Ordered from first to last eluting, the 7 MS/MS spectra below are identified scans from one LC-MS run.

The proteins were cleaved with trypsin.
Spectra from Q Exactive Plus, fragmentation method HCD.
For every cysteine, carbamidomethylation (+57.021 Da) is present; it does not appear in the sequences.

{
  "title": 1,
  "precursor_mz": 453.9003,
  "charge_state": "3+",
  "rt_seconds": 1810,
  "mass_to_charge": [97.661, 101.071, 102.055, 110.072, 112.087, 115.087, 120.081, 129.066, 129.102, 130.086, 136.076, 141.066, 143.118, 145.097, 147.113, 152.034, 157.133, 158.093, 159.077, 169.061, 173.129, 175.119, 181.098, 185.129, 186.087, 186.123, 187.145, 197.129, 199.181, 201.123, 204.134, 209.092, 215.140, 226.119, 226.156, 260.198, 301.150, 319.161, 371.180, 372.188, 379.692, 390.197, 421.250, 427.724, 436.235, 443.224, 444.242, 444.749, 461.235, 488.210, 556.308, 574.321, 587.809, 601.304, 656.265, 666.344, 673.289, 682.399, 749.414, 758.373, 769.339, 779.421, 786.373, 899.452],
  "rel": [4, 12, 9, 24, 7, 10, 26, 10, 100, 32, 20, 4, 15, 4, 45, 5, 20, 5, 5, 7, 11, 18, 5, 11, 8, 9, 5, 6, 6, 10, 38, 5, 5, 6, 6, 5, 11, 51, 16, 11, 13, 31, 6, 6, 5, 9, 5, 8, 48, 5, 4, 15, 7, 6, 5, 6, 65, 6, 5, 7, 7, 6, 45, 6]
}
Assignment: GQERSDLLAAN(deam)GK
Probability: 99%
Lower-ranked matches: none
Elemental formula: C55H94N18O22; Calculated monoisotopic mass: 1358.6790 Da; Precursor mass error: +0.0 ppm; Intensity explained: 65%; Order taken from the database: G1-Q2, E3-D6
Labelled peaks: 101.071 immonium Q | 102.055 immonium E | 112.087 immonium R-NH3 | 129.102 y1-H2O | 130.086 y1-NH3 | 147.113 y1 | 157.133 LA-CO internal | 158.093 a2 | 169.061 b2-NH3 | 185.129 LA internal | 186.087 b2 | 186.123 y2-H2O | 204.134 y2 | 301.150 y3-H2O | 319.161 y3 | 372.188 y4-H2O | 390.197 y4 | 461.235 y5 | 488.210 ERSD internal | 574.321 y6 | 587.809 y11²⁺ | 656.265 b6-NH3 | 673.289 b6 | 758.373 a7 | 786.373 b7 | 899.452 b8

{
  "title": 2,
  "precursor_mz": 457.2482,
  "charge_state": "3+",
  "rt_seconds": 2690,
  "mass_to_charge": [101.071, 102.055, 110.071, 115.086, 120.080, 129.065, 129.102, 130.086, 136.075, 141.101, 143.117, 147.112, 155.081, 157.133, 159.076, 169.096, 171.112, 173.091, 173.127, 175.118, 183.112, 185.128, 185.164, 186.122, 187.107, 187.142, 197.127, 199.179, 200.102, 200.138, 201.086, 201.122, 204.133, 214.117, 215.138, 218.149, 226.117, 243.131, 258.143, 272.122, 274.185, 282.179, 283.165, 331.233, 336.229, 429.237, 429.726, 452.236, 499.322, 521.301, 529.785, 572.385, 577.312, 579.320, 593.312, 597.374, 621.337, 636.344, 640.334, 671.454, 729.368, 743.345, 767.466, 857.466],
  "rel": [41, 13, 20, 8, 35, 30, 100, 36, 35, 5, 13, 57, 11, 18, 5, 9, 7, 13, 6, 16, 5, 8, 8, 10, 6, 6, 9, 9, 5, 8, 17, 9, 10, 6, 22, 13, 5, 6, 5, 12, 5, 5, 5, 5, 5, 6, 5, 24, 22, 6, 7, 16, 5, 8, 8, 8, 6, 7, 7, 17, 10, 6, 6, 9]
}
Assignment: GAAQ(deam)ALKDN(deam)PALAK
Probability: 95%
Lower-ranked matches: none
Elemental formula: C59H100N16O21; Calculated monoisotopic mass: 1368.7249 Da; Precursor mass error: -1.5 ppm; Intensity explained: 44%; Order taken from the database: G1-A2, A5-L6, D8-N9, P10-A11
Labelled peaks: 101.071 a2 | 129.065 b2 | 129.102 y1-H2O | 130.086 y1-NH3 | 147.112 y1 | 200.102 b3 | 200.138 y2-H2O | 201.122 y2-NH3 | 218.149 y2 | 272.122 AAQ(deam) internal | 282.179 PAL internal | 331.233 y3 | 429.237 y8²⁺ | 499.322 y5 | 521.301 y10²⁺ | 621.337 y12²⁺ | 729.368 y7 | 857.466 y8

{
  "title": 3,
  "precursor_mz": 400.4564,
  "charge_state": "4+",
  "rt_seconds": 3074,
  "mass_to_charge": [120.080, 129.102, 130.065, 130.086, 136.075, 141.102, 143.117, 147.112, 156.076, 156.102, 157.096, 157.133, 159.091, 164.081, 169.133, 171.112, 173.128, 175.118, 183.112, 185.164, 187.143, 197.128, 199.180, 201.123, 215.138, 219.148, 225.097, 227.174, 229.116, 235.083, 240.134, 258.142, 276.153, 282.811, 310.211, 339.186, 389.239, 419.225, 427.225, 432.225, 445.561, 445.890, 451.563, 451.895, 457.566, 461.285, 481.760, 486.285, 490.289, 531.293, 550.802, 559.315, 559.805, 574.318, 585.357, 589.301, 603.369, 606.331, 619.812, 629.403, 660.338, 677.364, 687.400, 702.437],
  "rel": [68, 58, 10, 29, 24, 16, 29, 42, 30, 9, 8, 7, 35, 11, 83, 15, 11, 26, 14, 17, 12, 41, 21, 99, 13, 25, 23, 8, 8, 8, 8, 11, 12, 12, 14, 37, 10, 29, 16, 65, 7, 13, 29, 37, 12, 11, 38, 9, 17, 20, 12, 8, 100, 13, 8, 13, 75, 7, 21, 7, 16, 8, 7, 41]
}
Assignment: DLN(deam)HGVVWASSRTR
Probability: 90%
Lower-ranked matches: none
Elemental formula: C68H107N23O22; Calculated monoisotopic mass: 1597.7961 Da; Precursor mass error: +0.2 ppm; Intensity explained: 34%; Order taken from the database: D1-L2, S10-T13
Labelled peaks: 159.091 immonium W | 175.118 y1 | 201.123 a2 | 229.116 b2 | 339.186 y6²⁺ | 419.225 y11³⁺ | 432.225 y7²⁺ | 457.566 y12³⁺ | 481.760 y8²⁺ | 531.293 y9²⁺ | 550.802 y10-H2O²⁺ | 559.805 y10²⁺ | 589.301 y5-NH3 | 606.331 y5 | 660.338 y6-NH3 | 677.364 y6

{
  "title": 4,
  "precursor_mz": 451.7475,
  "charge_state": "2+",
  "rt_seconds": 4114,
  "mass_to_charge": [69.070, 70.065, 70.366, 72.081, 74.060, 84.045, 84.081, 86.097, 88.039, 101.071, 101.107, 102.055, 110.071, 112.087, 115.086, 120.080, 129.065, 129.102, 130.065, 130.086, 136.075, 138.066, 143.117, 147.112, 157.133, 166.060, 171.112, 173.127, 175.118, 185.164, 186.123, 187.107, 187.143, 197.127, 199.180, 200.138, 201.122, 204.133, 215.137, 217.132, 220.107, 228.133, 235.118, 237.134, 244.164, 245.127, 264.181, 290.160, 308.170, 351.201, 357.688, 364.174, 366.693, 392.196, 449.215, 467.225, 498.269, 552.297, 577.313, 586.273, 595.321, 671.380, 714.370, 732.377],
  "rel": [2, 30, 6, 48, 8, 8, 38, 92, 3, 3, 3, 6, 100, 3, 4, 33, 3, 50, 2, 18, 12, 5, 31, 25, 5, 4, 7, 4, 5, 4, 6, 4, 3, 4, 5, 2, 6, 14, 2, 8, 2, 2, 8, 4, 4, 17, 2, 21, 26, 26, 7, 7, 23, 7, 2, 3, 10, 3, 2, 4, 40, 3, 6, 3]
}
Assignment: AVHPFFGK
Probability: 99%
Lower-ranked matches: none
Elemental formula: C45H63N11O9; Calculated monoisotopic mass: 901.4810 Da; Precursor mass error: -0.6 ppm; Intensity explained: 71%; Specificity: one end was not made by the enzyme; Order taken from the database: A1-V2
Labelled peaks: 70.065 immonium P | 72.081 immonium V | 84.081 immonium K-NH3 | 101.107 immonium K | 110.071 immonium H | 120.080 immonium F | 129.102 y1-H2O | 130.086 y1-NH3 | 143.117 a2 | 147.112 y1 | 171.112 b2 | 186.123 y2-H2O | 187.107 y2-NH3 | 204.133 y2 | 217.132 PF-CO internal | 235.118 HP internal | 237.134 VH internal | 245.127 PF internal | 290.160 b3-H2O | 308.170 b3 | 351.201 y3 | 366.693 y6²⁺ | 392.196 PFF internal | 449.215 PFFG internal | 498.269 y4 | 595.321 y5 | 732.377 y6

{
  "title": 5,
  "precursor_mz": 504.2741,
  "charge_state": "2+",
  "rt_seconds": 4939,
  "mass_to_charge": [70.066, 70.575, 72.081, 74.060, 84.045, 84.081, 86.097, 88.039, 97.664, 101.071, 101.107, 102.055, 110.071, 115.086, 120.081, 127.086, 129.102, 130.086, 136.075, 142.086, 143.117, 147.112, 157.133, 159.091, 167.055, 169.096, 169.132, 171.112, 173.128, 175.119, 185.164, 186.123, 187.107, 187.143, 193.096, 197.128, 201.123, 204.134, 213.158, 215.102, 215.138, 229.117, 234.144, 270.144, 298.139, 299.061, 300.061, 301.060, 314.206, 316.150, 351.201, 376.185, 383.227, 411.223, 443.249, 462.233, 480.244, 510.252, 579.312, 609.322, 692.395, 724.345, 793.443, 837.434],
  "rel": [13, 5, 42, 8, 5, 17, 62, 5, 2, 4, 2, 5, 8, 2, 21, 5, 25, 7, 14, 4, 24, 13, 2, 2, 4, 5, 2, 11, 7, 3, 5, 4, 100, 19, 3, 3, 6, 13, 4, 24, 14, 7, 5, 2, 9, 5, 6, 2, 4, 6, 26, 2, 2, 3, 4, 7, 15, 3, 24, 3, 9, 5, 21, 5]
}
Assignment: AVLDVFQ(deam)SK
Probability: 90%
Lower-ranked matches: none
Elemental formula: C46H74N10O15; Calculated monoisotopic mass: 1006.5335 Da; Precursor mass error: +0.1 ppm; Intensity explained: 36%; Order taken from the database: A1-V2, F6-Q7
Labelled peaks: 72.081 immonium V | 84.081 immonium K-NH3 | 86.097 immonium L/I | 88.039 immonium D | 101.107 immonium K | 120.081 immonium F | 129.102 y1-H2O | 130.086 y1-NH3 | 143.117 a2 | 147.112 y1 | 171.112 b2 | 234.144 y2 | 376.185 VFQ(deam) internal | 510.252 y4 | 609.322 y5 | 724.345 y6 | 837.434 y7

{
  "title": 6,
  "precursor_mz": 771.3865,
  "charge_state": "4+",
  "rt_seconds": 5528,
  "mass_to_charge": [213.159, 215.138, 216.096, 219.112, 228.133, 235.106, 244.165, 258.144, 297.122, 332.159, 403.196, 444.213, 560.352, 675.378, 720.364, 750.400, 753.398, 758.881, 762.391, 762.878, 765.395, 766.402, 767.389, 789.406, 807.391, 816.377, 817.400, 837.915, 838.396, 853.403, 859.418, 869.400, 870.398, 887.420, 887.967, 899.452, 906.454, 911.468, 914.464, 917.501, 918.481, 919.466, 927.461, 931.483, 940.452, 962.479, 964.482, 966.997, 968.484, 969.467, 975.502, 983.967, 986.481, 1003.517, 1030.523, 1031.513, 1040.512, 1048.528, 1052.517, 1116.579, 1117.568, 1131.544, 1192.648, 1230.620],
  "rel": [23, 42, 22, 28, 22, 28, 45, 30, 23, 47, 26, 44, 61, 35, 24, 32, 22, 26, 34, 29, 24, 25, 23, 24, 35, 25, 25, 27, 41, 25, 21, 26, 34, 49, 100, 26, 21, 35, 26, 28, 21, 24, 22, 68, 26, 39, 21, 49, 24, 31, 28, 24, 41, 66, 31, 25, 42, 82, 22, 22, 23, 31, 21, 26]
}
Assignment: QGTSQVSQAVYASPADVEAFKEIDSRGIK via the M+1 peak
Probability: 90%
Lower-ranked matches: none
Elemental formula: C133H213N37O47; Calculated monoisotopic mass: 3080.5415 Da; Intensity explained: 35%; Order taken from the database: Q1-Q8, P14-A19, F20-K21, E22-I23, S25-K29
Labelled peaks: 560.352 y5 | 675.378 y6 | 816.377 b8 | 859.418 a9 | 869.400 b9-H2O | 870.398 b9-NH3 | 887.420 b9 | 887.967 y16²⁺ | 917.501 y8 | 931.483 y17²⁺ | 966.997 y18²⁺ | 968.484 b10-H2O | 969.467 b10-NH3 | 986.481 b10 | 1048.528 y19²⁺ | 1131.544 b11-H2O | 1192.648 y10

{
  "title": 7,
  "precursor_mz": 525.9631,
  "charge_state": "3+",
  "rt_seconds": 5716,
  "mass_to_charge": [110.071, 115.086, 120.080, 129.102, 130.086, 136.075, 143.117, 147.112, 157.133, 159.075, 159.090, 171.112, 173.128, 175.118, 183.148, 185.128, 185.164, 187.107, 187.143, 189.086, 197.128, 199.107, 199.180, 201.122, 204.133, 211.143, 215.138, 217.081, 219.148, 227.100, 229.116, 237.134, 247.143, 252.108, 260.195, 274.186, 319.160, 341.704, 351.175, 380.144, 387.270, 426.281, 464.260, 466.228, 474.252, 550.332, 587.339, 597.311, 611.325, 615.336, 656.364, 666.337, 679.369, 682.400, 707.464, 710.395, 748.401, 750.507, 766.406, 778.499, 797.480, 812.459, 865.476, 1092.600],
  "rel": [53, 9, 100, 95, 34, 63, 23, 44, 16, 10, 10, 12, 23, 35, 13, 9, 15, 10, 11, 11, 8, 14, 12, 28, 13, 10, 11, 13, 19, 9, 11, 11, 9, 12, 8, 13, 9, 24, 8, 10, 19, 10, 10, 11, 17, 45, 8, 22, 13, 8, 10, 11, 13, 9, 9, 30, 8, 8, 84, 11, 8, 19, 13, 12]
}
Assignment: VFVHNLVSEYIVR via the M+1 peak
Probability: 99%
Lower-ranked matches: none
Elemental formula: C74H115N19O19; Calculated monoisotopic mass: 1573.8617 Da; Intensity explained: 51%; Order taken from the database: V1-F2
Labelled peaks: 110.071 immonium H | 120.080 immonium F | 136.075 immonium Y | 175.118 y1 | 187.107 VS internal | 189.086 SE-CO internal | 217.081 SE internal | 219.148 a2 | 237.134 VH internal | 247.143 b2 | 252.108 HN internal | 274.186 y2 | 351.175 VHN internal | 380.144 SEY internal | 387.270 y3 | 464.260 VHNL internal | 550.332 y4 | 597.311 b5 | 615.336 y10²⁺ | 679.369 y5 | 682.400 a6 | 710.395 b6 | 748.401 y6-H2O | 766.406 y6 | 865.476 y7 | 1092.600 y9